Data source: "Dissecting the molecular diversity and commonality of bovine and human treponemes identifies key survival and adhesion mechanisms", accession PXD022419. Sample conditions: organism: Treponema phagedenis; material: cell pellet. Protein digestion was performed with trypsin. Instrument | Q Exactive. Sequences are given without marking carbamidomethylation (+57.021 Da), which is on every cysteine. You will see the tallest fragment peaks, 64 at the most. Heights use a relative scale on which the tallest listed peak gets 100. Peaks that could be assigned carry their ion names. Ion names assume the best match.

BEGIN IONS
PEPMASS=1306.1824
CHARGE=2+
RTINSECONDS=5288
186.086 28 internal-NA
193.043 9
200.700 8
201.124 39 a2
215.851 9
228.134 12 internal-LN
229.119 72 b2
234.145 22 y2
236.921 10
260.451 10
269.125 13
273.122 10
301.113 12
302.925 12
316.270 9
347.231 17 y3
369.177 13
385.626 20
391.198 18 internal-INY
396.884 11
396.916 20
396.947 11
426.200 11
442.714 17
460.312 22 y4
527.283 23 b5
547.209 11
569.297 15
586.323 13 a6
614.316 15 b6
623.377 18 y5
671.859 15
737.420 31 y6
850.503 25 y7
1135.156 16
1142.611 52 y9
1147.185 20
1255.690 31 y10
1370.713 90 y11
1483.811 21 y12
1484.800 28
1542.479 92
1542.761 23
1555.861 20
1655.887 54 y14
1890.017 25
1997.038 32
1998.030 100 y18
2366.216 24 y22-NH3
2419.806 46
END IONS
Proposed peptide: DLLNASPSSATALDIYEINYLLSK
Reliability: 99%
Other possibilities: none
PTMs: none | Chemical formula: C117H187N27O40 | Mass error: +2.8 ppm | Cleavages seen: 14 of 23 | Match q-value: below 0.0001 | Protein match: CBS domain protein (FUT82_10770, A0A0B7H1T4) | Neutral mass: 2610.350 Da